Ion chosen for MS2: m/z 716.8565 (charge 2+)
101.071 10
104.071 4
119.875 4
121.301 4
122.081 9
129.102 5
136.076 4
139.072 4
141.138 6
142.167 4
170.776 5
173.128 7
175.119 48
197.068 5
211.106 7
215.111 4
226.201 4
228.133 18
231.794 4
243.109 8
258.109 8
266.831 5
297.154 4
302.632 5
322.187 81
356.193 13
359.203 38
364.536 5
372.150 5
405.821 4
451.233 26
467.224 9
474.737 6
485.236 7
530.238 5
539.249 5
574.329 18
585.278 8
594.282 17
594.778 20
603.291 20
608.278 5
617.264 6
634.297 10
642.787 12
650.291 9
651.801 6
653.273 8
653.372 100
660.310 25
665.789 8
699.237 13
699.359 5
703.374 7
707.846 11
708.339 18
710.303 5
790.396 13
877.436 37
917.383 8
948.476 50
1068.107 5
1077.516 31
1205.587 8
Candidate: LNQEASSESKPSR (0.99)
Mods: none; Explained intensity: 53%; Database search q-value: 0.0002; Neutral mass: 1431.698 Da
Labelled peaks: 175.119 -> y1 +R, 359.203 -> y3 +PS, 574.329 -> y5 +SK, 703.374 -> y6 +E, 790.396 -> y7 +S, 877.436 -> y8 +S, 948.476 -> y9 +A, 474.737 -> y9 2+, 1077.516 -> y10 +E, 1205.587 -> y11 +Q, 603.291 -> y11 2+, 660.310 -> y12 2+ +N, 228.133 -> b2 +LN, 356.193 -> b3 +Q, 485.236 -> b4 +E, 594.282 -> y11-H2O 2+, 594.778 -> y11-NH3 2+, 651.801 -> y12-NH3 2+, 211.106 -> b2-NH3, 467.224 -> b4-H2O, 539.249 -> b5-NH3, 707.846 -> p-H2O 2+, 708.339 -> p-NH3 2+, 243.109 -> int(NQ), 258.109 -> int(QE), 372.150 -> int(NQE), 101.071 -> immonium Q

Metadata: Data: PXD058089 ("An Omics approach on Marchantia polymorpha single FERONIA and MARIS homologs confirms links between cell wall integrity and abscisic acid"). Organism(s): Marchantia polymorpha. Sample conditions: run type: fraction series; material: thallus with rhizoids; pooled conditions: Tak-1, Tak-2, Mpfer-1, Mpmri-1; extract: strong cation exchange fractionation; fraction: SCX fraction 6. The digest was prepared with trypsin. MS instrument: Q Exactive Plus | fragmentation: HCD.